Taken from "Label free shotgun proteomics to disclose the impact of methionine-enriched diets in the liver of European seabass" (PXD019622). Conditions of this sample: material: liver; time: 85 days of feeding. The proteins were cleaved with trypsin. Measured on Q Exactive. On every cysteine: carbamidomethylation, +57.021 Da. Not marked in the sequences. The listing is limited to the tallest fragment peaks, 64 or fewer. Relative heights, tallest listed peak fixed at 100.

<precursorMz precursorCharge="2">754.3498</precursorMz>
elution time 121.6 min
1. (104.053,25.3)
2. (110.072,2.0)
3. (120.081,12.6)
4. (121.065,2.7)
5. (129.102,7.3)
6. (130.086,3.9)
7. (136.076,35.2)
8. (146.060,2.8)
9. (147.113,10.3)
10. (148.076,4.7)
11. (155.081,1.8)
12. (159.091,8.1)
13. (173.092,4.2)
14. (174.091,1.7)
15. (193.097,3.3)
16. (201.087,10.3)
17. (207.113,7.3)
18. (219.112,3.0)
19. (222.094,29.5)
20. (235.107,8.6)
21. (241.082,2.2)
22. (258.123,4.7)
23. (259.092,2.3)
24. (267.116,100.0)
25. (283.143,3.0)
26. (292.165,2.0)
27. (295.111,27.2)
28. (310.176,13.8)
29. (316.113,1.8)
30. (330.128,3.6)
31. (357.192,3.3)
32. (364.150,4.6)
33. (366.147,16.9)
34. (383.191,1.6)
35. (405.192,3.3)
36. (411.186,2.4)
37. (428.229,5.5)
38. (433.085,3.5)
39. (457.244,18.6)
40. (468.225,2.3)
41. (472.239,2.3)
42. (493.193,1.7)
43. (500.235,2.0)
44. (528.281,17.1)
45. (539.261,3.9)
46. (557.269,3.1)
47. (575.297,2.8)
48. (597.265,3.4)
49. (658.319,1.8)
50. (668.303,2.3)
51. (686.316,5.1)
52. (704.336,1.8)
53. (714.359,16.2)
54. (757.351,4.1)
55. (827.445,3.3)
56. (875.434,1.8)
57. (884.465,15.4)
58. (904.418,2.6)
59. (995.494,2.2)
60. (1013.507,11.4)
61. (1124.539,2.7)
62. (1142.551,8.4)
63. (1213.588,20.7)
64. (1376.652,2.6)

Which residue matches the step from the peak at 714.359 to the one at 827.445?
The peaks are 113.086 apart, matching leucine or isoleucine (L/I) with residue mass 113.084.

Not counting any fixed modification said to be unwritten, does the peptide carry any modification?
No reportable modification.

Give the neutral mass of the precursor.
1506.685 Da, calculated as (m/z − 1.00728) × 2.

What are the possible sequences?
MYAEEGLWAFYK 99%

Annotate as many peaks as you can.
M immonium at 104.05; F immonium at 120.08; y1-H2O at 129.10; y1-NH3 at 130.09; Y immonium at 136.08; y1 at 147.11; W immonium at 159.09; internal AE-CO at 173.09; internal AE at 201.09; internal YA-CO at 207.11; internal AF at 219.11; internal YA at 235.11; internal EE-H2O at 241.08; internal WA at 258.12; internal EE at 259.09; a2 at 267.12; y2-H2O at 292.17; b2 at 295.11; y2 at 310.18; internal EEG at 316.11; internal AEE at 330.13; internal GLW at 357.19; internal YAE at 364.15; b3 at 366.15; internal WAF at 405.19; internal GLWA at 428.23; y3 at 457.24; internal YAEE at 493.19; y4 at 528.28; y5 at 714.36; y6 at 827.45; y7 at 884.47; y8-H2O at 995.49; y8 at 1013.51; y9-H2O at 1124.54; y9 at 1142.55; y10 at 1213.59; y11 at 1376.65

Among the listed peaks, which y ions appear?
y1, y2, y3, y4, y5, y6, y7, y8, y9, y10 and y11.

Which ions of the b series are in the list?
b2 and b3.

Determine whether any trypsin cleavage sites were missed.
Missed cleavages: none.